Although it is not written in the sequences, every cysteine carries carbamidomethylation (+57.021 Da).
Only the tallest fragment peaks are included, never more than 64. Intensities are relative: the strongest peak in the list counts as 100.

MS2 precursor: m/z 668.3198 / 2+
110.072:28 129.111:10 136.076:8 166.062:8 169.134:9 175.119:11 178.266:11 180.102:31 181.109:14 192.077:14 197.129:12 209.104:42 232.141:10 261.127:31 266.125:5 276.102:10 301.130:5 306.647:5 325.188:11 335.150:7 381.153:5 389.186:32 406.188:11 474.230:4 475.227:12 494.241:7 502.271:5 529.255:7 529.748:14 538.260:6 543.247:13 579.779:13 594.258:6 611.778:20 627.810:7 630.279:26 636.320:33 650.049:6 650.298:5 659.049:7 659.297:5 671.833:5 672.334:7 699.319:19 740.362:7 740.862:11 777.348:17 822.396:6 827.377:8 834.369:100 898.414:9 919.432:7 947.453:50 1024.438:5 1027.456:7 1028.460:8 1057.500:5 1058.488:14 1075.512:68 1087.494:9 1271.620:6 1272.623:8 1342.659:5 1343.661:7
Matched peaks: 175.12: y(1) +R, 335.15: y(2) +C, 406.19: y(3) +A, 543.25: y(4) +H, 630.28: y(5) +S, 777.35: y(6) +F, 834.37: y(7) +G, 947.45: y(8) +L, 474.23: y(8) 2+, 1075.51: y(9) +Q, 538.26: y(9) 2+, 611.78: y(10) 2+ +M[Oxidation], 261.13: b(2) +IM[Oxidation], 389.19: b(3) +Q, 502.27: b(4) +L, 1057.50: y(9)-H2O, 1058.49: y(9)-NH3, 529.26: y(9)-H2O 2+, 529.75: y(9)-NH3 2+, 579.78: y(10)-CH4SO 2+, 197.13: b(2)-CH4SO, 325.19: b(3)-CH4SO, 636.32: parent-CH4SO 2+, 181.11: internal HA-CO, 209.10: internal HA, 276.10: internal M[Oxidation]Q, 110.07: immonium H
Peptide: IM[Oxidation]QLGFSHACR
Posterior probability: 0.99
Modifications: oxidation on M2
Chemical formula: C56H90N18O16S2
Calculated mass: 1334.6224 Da
Mass error: +2.0 ppm
Intensity explained: 66%
Backbone bonds with an ion: 10 of 10
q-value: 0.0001
Protein: DNA-directed RNA polymerase subunit beta' (rpoC, Q2K9M3)
Measured neutral mass: 1334.625 Da

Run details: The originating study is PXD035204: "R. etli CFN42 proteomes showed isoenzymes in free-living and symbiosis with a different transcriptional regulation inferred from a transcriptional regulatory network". The sample derives from Rhizobium etli CFN 42. Recorded for this sample: strain: CFN42; material: free-living cells; setting: free-living culture; time: 6 h growth; medium: minimal medium with ammonium chloride and succinate. Proteins were subjected to digestion with trypsin. Instrument used: LTQ. Fragmentation used: HCD.